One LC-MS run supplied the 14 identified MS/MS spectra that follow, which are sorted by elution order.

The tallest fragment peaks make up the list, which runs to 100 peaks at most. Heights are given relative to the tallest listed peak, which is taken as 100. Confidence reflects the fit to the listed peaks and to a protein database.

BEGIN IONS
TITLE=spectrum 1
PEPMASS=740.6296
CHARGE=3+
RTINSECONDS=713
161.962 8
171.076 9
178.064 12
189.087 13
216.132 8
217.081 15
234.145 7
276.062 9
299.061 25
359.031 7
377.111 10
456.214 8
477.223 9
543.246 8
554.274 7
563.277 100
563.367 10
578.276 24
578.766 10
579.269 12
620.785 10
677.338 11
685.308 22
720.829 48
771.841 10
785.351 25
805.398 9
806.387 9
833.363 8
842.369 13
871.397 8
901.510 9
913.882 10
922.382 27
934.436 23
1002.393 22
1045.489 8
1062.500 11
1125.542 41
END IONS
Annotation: y9+ at 1125.542 | y9++ at 563.277 | y10++ +D at 620.785 | y11++ +E at 685.308 | y12++ +A at 720.829 | y13++ +E at 785.351 | y14++ +N at 842.369 | y15++ +C[Carbamidomethyl] at 922.382 | y16++ +C[Carbamidomethyl] at 1002.393 | b2+ +TD at 217.081 | b3+ +C[Carbamidomethyl] at 377.111 | y9-H2O++ at 554.274 | y14-H2O++ at 833.363 | y15-NH3++ at 913.882 | a2+ at 189.087 | internal-DC[Carbamidomethyl] at 276.062
Proposed peptide: TDC[Carbamidomethyl]C[Carbamidomethyl]NEAEDPNNHVC[Carbamidomethyl]KEK (prob. 0.90)
Probably mixed in: HKDGKSEESSAQEQVTNESK (3+), giving y2+ at 234.145 | y5+ at 578.276 | y6+ at 677.338 | y7+ at 805.398 | y8+ at 934.436 | y9+ at 1062.500

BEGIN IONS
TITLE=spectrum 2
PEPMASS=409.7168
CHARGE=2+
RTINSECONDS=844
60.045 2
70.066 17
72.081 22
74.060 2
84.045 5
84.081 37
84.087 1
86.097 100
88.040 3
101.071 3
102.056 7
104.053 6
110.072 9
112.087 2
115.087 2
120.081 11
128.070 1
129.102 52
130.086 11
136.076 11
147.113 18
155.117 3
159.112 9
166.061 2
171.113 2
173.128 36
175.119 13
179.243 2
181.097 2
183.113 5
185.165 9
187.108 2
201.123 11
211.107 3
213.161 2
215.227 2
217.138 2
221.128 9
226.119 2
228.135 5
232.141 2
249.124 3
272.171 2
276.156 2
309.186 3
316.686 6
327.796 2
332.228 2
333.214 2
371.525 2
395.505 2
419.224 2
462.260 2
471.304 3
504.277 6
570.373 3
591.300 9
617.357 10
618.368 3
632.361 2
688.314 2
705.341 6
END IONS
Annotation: y1+ +K at 147.113 | y3+ +SV at 333.214 | y4+ +E at 462.260 | y5+ +E at 591.300 | y6+ +N at 705.341 | b2+ +LN at 228.135 | y1-H2O+ at 129.102 | y1-NH3+ at 130.086 | y6-NH3+ at 688.314 | b2-NH3+ at 211.107 | immonium S at 60.045 | immonium V at 72.081 | immonium E-H2O at 84.045 | immonium K-NH3 at 84.081 | immonium L/I at 86.097 | immonium E at 102.056
Proposed peptide: LNEESVK (prob. 0.98)

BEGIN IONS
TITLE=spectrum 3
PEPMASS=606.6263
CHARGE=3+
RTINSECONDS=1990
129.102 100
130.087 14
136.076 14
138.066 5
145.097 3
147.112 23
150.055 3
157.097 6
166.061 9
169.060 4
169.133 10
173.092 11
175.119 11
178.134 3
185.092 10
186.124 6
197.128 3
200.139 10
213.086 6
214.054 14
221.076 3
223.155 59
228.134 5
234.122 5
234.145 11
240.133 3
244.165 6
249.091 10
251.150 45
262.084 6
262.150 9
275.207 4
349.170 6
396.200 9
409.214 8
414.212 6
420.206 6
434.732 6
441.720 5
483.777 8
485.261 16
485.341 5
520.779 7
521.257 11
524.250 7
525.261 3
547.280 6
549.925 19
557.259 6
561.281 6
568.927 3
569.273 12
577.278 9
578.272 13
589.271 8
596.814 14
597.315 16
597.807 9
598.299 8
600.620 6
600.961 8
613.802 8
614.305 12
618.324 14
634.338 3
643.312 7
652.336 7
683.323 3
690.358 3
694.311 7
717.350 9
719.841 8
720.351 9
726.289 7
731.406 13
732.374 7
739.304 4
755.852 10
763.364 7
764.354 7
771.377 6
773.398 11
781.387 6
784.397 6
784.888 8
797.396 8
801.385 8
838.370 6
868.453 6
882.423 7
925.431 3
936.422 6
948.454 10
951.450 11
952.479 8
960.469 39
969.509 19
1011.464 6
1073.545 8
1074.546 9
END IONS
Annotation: y1+ +R at 175.119 | y2+ +S at 262.150 | y3+ +F at 409.214 | y4+ +D at 524.250 | y5+ +K at 652.336 | y6+ +E at 781.387 | y7+ +T at 882.423 | y7++ at 441.720 | y8+ +E at 1011.464 | y10++ +AL at 598.299 | y13++ +GEE at 755.852 | y14+++ +H at 549.925 | y15+++ +G at 568.927 | b7+ at 694.311 | y5-H2O+ at 634.338 | y6-H2O+ at 763.364 | y6-NH3+ at 764.354 | p-H2O+++ at 600.620 | p-NH3+++ at 600.961
Proposed peptide: LGHGEEALETEKDFSR (prob. 0.90)

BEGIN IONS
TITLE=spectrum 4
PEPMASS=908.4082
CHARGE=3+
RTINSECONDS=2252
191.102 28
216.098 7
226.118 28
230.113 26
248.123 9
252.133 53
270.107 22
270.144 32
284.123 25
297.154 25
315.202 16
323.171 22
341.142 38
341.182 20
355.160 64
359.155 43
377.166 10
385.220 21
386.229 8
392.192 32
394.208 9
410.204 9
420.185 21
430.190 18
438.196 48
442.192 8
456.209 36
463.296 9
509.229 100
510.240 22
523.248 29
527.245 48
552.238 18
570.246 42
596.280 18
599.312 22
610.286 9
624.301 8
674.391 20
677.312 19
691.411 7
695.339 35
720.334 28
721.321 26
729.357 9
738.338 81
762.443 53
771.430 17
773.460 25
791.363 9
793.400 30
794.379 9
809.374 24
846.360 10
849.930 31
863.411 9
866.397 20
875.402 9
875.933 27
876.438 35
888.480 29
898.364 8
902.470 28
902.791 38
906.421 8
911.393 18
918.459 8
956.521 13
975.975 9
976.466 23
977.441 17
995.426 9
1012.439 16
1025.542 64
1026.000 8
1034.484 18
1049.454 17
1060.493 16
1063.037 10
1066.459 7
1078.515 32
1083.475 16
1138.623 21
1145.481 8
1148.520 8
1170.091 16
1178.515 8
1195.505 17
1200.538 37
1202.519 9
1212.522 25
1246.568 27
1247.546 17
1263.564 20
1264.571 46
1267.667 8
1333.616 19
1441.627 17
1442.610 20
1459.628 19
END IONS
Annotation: y2+ +TA at 191.102 | y3+ +G at 248.123 | y4+ +E at 377.166 | y11+ at 1049.454 | y15+ at 1459.628 | b3+ +DAP at 284.123 | b4+ +A at 355.160 | b5+ +T at 456.209 | b6+ +A at 527.245 | b7+ +P at 624.301 | b8+ +A at 695.339 | b13+ at 1264.571 | y3-H2O+ at 230.113 | y4-H2O+ at 359.155 | y5-H2O+ at 430.190 | y9-H2O+ at 846.360 | y12-H2O+ at 1145.481 | y15-H2O+ at 1441.627 | y15-NH3+ at 1442.610 | b5-H2O+ at 438.196 | b6-H2O+ at 509.229 | b8-H2O+ at 677.312 | b13-H2O+ at 1246.568 | b13-NH3+ at 1247.546 | internal-PAT-H2O at 252.133 | internal-PAT at 270.144 | internal-APQ at 297.154 | internal-APAT at 341.182 | internal-PAPQ at 394.208 | internal-PQES at 442.192 | internal-PAPQE at 523.248 | internal-PAQNNA at 596.280 | internal-PAPQES at 610.286
Proposed peptide: DAPATAPAPQESQPAQNNASNNTAEGTA (prob. 0.90)

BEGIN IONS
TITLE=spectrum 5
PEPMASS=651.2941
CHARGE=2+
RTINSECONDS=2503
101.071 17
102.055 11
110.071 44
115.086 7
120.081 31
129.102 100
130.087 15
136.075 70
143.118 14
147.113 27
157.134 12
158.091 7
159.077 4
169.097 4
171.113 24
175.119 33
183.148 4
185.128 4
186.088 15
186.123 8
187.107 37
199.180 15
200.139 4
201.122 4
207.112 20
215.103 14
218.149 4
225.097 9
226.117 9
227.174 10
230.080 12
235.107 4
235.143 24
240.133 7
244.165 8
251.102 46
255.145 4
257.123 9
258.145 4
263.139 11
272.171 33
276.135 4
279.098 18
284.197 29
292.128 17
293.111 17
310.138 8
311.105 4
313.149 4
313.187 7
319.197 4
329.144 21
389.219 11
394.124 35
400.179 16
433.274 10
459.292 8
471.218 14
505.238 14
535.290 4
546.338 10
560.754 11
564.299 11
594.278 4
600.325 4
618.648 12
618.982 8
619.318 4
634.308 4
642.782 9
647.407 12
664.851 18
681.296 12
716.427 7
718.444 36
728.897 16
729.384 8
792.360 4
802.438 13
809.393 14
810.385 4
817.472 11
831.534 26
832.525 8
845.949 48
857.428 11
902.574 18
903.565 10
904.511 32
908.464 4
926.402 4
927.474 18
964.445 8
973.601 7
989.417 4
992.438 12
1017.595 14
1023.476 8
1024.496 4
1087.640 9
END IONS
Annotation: y2+ +QY at 310.138 | y5+ +FSH at 681.296 | y6+ +K at 809.393 | y7+ +V at 908.464 | y8+ +D at 1023.476 | b2+ +DY at 279.098 | b3+ +D at 394.124 | b8+ at 992.438 | b9++ +Q at 560.754 | y2-H2O+ at 292.128 | y2-NH3+ at 293.111 | y6-NH3+ at 792.360 | a2+ at 251.102 | a8+ at 964.445 | p-NH3++ at 642.782 | immonium Q at 101.071 | immonium H at 110.071 | immonium F at 120.081 | immonium Y at 136.075
Proposed peptide: DYDVKFSHQY (prob. 0.99)
Probably mixed in: GLLLSTAVSPSKK (2+), giving y1+ at 147.113 | b2+ at 171.113 | b3+ at 284.197 | y4+ at 459.292 | y7+ at 716.427 | y8+ at 817.472 | y9+ at 904.511 | y10+ at 1017.595

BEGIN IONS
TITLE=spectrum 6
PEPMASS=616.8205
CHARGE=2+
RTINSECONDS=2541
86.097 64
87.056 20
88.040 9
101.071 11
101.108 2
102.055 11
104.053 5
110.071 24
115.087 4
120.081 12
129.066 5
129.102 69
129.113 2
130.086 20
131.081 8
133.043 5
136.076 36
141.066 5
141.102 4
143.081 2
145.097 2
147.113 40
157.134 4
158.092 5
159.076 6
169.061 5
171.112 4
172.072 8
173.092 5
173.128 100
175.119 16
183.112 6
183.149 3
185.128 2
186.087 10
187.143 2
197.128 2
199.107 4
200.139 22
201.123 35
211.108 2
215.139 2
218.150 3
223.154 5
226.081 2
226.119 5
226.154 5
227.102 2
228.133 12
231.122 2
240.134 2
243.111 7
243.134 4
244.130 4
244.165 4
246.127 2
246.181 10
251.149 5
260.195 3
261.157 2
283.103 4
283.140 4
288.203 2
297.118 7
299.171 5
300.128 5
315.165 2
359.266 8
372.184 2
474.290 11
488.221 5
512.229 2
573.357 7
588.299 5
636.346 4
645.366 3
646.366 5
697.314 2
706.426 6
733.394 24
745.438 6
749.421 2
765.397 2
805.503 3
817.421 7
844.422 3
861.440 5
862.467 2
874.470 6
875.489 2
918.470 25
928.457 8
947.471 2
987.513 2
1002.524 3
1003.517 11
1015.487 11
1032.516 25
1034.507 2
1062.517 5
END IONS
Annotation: y1+ +K at 147.113 | y2+ +V at 246.181 | y3+ +L at 359.266 | y4+ +D at 474.290 | y5+ +V at 573.357 | y6+ +C[Carbamidomethyl] at 733.394 | y7+ +Q at 861.440 | y8+ +G at 918.470 | y9+ +N at 1032.516 | b2+ +SL at 201.123 | b3+ +N at 315.165 | b4+ +G at 372.184 | y1-H2O+ at 129.102 | y1-NH3+ at 130.086 | y7-NH3+ at 844.422 | y9-NH3+ at 1015.487 | b2-H2O+ at 183.112 | a2+ at 173.128 | internal-GQ-CO at 158.092 | internal-NG at 172.072 | internal-GQ at 186.087 | internal-LN-CO at 200.139 | internal-LN at 228.133 | internal-NGQ at 300.128 | immonium L/I at 86.097 | immonium N at 87.056 | immonium D at 88.040 | immonium Q at 101.071 | immonium K at 101.108 | immonium C(cam) at 133.043
Proposed peptide: SLNGQC[Carbamidomethyl]VDLVK (prob. 0.99)

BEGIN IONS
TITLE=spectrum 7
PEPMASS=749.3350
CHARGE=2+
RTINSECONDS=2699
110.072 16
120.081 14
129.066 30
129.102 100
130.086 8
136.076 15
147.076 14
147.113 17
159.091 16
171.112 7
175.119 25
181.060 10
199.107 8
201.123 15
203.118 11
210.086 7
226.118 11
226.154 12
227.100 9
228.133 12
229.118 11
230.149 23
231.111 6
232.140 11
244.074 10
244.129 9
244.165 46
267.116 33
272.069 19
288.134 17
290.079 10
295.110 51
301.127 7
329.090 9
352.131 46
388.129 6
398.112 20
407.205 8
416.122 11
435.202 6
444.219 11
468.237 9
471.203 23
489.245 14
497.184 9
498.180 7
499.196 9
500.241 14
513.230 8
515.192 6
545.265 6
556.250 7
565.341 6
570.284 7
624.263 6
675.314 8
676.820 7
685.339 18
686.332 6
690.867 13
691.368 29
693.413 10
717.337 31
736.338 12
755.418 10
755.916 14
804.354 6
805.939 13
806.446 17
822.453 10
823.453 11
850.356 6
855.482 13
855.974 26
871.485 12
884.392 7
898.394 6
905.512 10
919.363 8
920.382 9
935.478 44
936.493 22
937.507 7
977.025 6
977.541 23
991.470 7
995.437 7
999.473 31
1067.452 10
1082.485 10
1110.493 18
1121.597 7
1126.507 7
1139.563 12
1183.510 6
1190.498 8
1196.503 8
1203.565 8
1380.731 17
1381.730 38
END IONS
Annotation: y1+ +R at 175.119 | y3+ +MT at 407.205 | y6+ +SQN at 736.338 | y8+ +C[Carbamidomethyl]V at 995.437 | y10+ +TS at 1183.510 | b2+ +GA at 129.066 | immonium W at 159.091
Proposed peptide: GAWTSC[Carbamidomethyl]VSQNMTR (prob. 0.90)

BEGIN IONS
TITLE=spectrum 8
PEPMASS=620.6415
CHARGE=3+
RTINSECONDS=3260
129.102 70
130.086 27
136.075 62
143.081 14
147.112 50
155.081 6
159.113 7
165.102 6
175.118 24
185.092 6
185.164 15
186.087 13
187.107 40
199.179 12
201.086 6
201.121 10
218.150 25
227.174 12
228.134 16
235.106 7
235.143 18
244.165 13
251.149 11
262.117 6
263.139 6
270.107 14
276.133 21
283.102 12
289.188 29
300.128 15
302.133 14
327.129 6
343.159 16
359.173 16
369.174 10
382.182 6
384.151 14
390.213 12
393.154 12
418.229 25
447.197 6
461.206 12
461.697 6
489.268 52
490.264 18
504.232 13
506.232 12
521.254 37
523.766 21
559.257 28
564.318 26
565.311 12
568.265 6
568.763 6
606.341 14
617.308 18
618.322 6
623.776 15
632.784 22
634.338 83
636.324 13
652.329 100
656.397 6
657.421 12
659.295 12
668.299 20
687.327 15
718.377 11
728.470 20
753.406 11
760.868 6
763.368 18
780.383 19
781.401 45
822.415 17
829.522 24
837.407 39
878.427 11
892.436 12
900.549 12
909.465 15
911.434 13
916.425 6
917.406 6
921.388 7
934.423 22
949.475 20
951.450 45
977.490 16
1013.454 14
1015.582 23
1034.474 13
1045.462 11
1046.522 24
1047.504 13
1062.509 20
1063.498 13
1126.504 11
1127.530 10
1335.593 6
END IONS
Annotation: y1+ +K at 147.112 | y2+ +A at 218.150 | y3+ +A at 289.188 | y4+ +E at 418.229 | y5+ +A at 489.268 | y6+ +Y at 652.329 | y7+ +Q at 780.383 | y8+ +G at 837.407 | y9+ +N at 951.450 | b3+ +KFN at 390.213 | b4+ +M at 521.254 | b5+ +L at 634.338 | b6+ +F at 781.401 | b7+ +Q at 909.465 | y1-H2O+ at 129.102 | y1-NH3+ at 130.086 | y2-NH3+ at 201.121 | y7-NH3+ at 763.368 | y7-NH3++ at 382.182 | y9-NH3+ at 934.423 | b4-NH3+ at 504.232 | b5-NH3+ at 617.308 | b7-NH3+ at 892.436 | b9-H2O+ at 1062.509 | b9-NH3+ at 1063.498 | a5+ at 606.341 | a6+ at 753.406 | internal-AA at 143.081 | internal-GQ at 186.087 | internal-AE at 201.086 | internal-YA at 235.106 | internal-FN at 262.117 | internal-FQ at 276.133 | internal-QNG at 300.128 | internal-AEAA at 343.159 | internal-NML at 359.173 | internal-FQNG at 447.197 | immonium Y at 136.075
Proposed peptide: KFNMLFQNGQYAEAAK (prob. 0.99)

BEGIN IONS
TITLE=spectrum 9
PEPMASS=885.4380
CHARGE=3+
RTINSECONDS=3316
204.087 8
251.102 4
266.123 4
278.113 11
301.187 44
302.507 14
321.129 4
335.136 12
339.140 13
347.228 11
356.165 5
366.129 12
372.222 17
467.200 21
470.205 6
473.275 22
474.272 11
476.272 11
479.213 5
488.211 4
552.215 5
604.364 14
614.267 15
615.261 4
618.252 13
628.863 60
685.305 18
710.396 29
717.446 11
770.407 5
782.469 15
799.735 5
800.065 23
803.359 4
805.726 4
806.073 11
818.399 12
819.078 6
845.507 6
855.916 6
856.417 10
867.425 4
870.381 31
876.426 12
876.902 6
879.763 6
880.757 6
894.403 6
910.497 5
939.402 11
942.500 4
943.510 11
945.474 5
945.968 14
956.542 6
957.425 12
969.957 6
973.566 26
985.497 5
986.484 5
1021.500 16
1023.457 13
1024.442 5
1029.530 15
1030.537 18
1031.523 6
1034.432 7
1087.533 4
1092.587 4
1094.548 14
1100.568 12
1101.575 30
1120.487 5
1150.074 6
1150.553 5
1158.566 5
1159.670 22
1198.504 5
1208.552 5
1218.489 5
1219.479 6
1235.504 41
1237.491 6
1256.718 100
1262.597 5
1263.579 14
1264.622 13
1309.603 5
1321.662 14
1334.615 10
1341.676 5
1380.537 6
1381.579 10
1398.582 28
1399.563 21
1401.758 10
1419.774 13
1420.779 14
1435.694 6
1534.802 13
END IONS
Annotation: y3+ +SIK at 347.228 | y4+ +E at 476.272 | y5+ +K at 604.364 | y6+ +L at 717.446 | y7+ +Q at 845.507 | y8+ +Q at 973.566 | y10+ +SV at 1159.670 | y11+ +P at 1256.718 | y11++ at 628.863 | y12+ +Y at 1419.774 | y12++ at 710.396 | y13+ +D at 1534.802 | y17++ at 985.497 | y19++ +FA at 1094.548 | y20++ +Q at 1158.566 | b3+ +NSH at 339.140 | b4+ +Q at 467.200 | b5+ +F at 614.267 | b6+ +A at 685.305 | b8+ +GQ at 870.381 | b9+ +S at 957.425 | b9++ at 479.213 | b10+ +Y at 1120.487 | b11+ +D at 1235.504 | b11++ at 618.252 | b12+ +Y at 1398.582 | y8-NH3+ at 956.542 | y12-H2O+ at 1401.758 | y20-NH3++ at 1150.074 | b3-H2O+ at 321.129 | b9-H2O+ at 939.402 | b9-H2O++ at 470.205 | b11-NH3+ at 1218.489 | b12-H2O+ at 1380.537 | p-NH3+++ at 879.763 | internal-SY at 251.102 | internal-HQ at 266.123 | internal-SYD at 366.129 | y12+ iso1 at 1420.779
Proposed peptide: NSHQFAGQSYDYPSVQQLKESIK (prob. 0.90)

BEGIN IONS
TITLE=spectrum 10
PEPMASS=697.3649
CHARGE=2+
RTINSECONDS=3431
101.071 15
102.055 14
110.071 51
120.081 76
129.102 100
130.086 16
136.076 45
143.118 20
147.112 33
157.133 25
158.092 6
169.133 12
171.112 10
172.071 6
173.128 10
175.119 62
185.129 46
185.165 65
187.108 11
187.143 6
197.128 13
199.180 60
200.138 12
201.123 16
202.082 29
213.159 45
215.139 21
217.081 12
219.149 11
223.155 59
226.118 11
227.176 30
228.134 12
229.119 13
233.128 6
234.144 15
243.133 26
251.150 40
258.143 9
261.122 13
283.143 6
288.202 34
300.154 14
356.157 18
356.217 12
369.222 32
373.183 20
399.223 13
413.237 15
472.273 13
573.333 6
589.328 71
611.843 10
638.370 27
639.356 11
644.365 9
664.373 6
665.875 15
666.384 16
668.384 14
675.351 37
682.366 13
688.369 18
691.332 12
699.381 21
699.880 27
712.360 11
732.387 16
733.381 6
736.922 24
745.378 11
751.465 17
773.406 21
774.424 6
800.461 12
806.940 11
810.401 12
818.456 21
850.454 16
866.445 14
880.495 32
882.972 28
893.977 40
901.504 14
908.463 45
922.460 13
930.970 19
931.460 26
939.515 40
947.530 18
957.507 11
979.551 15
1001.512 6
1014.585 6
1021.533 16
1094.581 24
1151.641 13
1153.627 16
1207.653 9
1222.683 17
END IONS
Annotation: y1+ +R at 175.119 | y6+ at 682.366 | y8+ +PE at 908.463 | y9+ +I at 1021.533 | y10++ +R at 589.328 | b2+ +TD at 217.081 | b3+ +R at 373.183 | b6+ +IPE at 712.360 | b9+ +AAF at 1001.512 | y1-NH3+ at 158.092 | b3-NH3+ at 356.157 | p-H2O++ at 688.369 | immonium E at 102.055 | immonium F at 120.081
Proposed peptide: TDRIPEAAFFAR (prob. 0.99)

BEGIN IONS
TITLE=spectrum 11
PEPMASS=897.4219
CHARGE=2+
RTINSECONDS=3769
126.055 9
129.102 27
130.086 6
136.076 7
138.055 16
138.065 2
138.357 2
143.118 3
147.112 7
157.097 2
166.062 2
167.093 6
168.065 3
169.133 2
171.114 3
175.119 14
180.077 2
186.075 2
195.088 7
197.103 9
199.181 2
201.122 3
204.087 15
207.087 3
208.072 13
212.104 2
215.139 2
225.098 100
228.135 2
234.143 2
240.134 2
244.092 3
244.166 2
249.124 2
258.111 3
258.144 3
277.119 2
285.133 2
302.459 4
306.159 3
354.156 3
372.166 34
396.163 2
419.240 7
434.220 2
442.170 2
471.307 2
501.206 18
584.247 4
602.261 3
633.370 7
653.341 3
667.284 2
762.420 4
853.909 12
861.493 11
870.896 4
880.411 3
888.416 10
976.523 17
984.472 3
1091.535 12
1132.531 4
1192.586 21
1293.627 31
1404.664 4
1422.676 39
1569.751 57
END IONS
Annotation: y1+ +R at 175.119 | y2+ +M at 306.159 | y3+ +I at 419.240 | y5+ +TI at 633.370 | y6+ +E at 762.420 | y7+ +V at 861.493 | y8+ +D at 976.523 | y9+ +D at 1091.535 | y10+ +T at 1192.586 | y11+ +T at 1293.627 | y12+ +E at 1422.676 | y13+ +F at 1569.751 | y14++ +H at 853.909 | b2+ +SH at 225.098 | b3+ +F at 372.166 | b4+ +E at 501.206 | b5+ +T at 602.261 | y12-H2O+ at 1404.664 | b2-H2O+ at 207.087 | b3-H2O+ at 354.156 | b5-H2O+ at 584.247 | a2+ at 197.103 | p-H2O++ at 888.416 | internal-TI at 215.139 | internal-FE-CO at 249.124 | internal-FE at 277.119 | internal-HF at 285.133
Proposed peptide: SHFETTDDVETIIMR (prob. 0.99)

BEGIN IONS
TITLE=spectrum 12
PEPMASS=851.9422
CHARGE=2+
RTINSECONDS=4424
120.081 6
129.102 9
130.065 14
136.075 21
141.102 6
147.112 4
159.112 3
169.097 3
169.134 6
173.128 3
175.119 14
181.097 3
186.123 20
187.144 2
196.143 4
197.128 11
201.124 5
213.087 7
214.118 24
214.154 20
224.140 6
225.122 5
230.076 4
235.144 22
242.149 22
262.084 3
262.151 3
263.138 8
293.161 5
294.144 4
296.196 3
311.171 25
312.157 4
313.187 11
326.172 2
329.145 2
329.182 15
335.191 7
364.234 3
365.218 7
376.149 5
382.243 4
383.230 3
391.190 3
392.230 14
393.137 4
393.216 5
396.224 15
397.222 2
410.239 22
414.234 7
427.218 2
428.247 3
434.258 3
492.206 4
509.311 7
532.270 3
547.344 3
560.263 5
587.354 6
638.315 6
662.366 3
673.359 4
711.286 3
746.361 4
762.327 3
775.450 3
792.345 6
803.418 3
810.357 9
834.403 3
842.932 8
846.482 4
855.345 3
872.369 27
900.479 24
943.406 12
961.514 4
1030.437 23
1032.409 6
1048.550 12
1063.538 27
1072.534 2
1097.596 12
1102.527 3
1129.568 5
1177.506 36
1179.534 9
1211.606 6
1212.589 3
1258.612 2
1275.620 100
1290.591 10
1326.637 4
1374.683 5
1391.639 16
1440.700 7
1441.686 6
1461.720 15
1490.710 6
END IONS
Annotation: y1+ +R at 175.119 | y5+ at 587.354 | y7+ +SE at 803.418 | y8+ +P at 900.479 | y9+ +Y at 1063.538 | y9++ at 532.270 | y11+ +PD at 1275.620 | y11++ at 638.315 | y12+ +V at 1374.683 | y13+ +S at 1461.720 | b2+ +QL at 242.149 | b3+ +S at 329.182 | b4+ +V at 428.247 | y7-H2O++ at 393.216 | b2-H2O+ at 224.140 | b2-NH3+ at 225.122 | b3-H2O+ at 311.171 | b3-NH3+ at 312.157 | b4-H2O+ at 410.239 | a2+ at 214.154 | p-H2O++ at 842.932 | internal-PDY at 376.149 | immonium Y at 136.075
Proposed peptide: QLSVPDYPSEAILDR (prob. 0.90)
Probably mixed in: YVNDYSDALDLVSTK (2+), giving y1+ at 147.112 | b2+ at 263.138 | y3+ at 335.191 | y4+ at 434.258 | b4+ at 492.206 | y5+ at 547.344 | y7+ at 775.450 | y9+ at 961.514 | y10+ at 1048.550 | y11+ at 1211.606 | y12+ at 1326.637

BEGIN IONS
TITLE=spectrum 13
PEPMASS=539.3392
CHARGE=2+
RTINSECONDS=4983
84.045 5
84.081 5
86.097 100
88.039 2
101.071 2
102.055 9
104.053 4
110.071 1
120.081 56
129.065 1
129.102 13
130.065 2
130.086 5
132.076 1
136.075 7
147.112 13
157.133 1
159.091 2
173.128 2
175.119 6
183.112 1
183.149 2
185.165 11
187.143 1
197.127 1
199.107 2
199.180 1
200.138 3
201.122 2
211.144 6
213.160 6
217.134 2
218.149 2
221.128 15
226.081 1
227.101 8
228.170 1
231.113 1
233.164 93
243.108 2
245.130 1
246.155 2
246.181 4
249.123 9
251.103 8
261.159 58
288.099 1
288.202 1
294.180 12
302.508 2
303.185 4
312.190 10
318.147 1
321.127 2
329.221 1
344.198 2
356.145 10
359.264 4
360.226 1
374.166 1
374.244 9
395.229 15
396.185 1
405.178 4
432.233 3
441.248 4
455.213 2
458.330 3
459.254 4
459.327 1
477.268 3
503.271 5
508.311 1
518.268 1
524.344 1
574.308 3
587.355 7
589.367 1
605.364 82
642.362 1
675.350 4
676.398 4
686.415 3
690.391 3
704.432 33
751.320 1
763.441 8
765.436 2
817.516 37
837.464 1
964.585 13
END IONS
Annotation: y1+ +K at 147.112 | y2+ +F at 294.180 | y3+ +T at 395.229 | y4+ +L at 508.311 | y5+ +P at 605.364 | y5++ at 303.185 | y6+ +V at 704.432 | y7+ +I at 817.516 | y8+ +F at 964.585 | b2+ +IF at 261.159 | b3+ +I at 374.244 | y1-H2O+ at 129.102 | y1-NH3+ at 130.086 | y5-H2O+ at 587.355 | a2+ at 233.164 | internal-PL-CO at 183.149 | internal-IV-CO at 185.165 | internal-VP at 197.127 | internal-PL at 211.144 | internal-IV at 213.160 | internal-TF-CO at 221.128 | internal-TF-H2O at 231.113 | internal-TF at 249.123 | internal-PLT at 312.190 | internal-FIV at 360.226 | immonium K-NH3 at 84.081 | immonium L/I at 86.097 | immonium F at 120.081
Proposed peptide: IFIVPLTFK (prob. 0.99)

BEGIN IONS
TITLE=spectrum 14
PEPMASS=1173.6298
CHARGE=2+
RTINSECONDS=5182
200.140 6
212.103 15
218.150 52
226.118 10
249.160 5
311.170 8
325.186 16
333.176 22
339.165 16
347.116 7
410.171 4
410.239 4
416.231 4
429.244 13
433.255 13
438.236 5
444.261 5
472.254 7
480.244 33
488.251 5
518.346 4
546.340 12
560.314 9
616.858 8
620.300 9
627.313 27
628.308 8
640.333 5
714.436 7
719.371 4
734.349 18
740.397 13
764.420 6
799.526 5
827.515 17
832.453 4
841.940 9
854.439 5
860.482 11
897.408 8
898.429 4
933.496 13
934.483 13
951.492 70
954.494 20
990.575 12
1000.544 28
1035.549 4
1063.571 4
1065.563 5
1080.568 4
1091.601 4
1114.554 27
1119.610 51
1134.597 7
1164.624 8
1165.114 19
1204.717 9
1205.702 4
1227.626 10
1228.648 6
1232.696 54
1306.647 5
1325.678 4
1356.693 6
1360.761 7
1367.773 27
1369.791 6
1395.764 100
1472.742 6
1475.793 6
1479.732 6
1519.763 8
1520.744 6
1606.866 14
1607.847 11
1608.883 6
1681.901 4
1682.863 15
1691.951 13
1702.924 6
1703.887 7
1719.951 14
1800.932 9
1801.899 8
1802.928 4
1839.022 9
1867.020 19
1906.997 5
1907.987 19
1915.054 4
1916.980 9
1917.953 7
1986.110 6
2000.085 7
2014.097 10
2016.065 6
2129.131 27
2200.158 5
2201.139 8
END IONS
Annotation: y2+ +AK at 218.150 | y3+ +D at 333.176 | y4+ +F at 480.244 | y5+ +F at 627.313 | y6+ +L at 740.397 | y7+ +N at 854.439 | y8+ +P at 951.492 | y9+ +Y at 1114.554 | y10+ +I at 1227.626 | y11+ +E at 1356.693 | y12+ +Y at 1519.763 | y14+ +AI at 1703.887 | y15+ +P at 1800.932 | y17++ +RL at 1035.549 | b3+ +YIR at 433.255 | b4+ +L at 546.340 | b6+ +PA at 714.436 | b7+ +I at 827.515 | b8+ +Y at 990.575 | b9+ +E at 1119.610 | b9++ at 560.314 | b10+ +I at 1232.696 | b10++ at 616.858 | b11+ +Y at 1395.764 | b13+ +PN at 1606.866 | b14+ +L at 1719.951 | b14++ at 860.482 | b15+ +F at 1867.020 | b16+ +F at 2014.097 | b17+ +D at 2129.131 | b18+ +A at 2200.158 | y2-H2O+ at 200.140 | y8-H2O+ at 933.496 | y8-NH3+ at 934.483 | b3-NH3+ at 416.231 | b12-NH3+ at 1475.793 | b14-NH3+ at 1702.924 | a2+ at 249.160 | a4+ at 518.346 | a10+ at 1204.717 | a11+ at 1367.773 | a14+ at 1691.951 | a15+ at 1839.022 | p-H2O++ at 1164.624 | p-NH3++ at 1165.114 | internal-PN at 212.103 | internal-PNL at 325.186 | internal-FFD at 410.171 | internal-PNLF at 472.254 | internal-IYPN at 488.251 | internal-PNLFFD at 734.349
Proposed peptide: YIRLPAIYEIYPNLFFDAK (prob. 0.99)
Probably mixed in: WC[Carbamidomethyl]PSLNLDKLWTLVSEQTR (2+), giving b2+ at 347.116 | y5+ at 620.300 | y6+ at 719.371 | y7+ at 832.453 | y11+ at 1360.761 | y17+ at 2000.085

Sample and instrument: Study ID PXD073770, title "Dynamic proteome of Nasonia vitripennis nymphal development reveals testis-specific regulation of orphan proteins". This sample is of Nasonia vitripennis origin. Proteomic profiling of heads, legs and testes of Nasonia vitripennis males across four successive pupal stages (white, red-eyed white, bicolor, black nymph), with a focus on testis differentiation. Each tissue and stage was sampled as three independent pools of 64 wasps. Proteins were digested with trypsin. These spectra were measured on Q Exactive HF.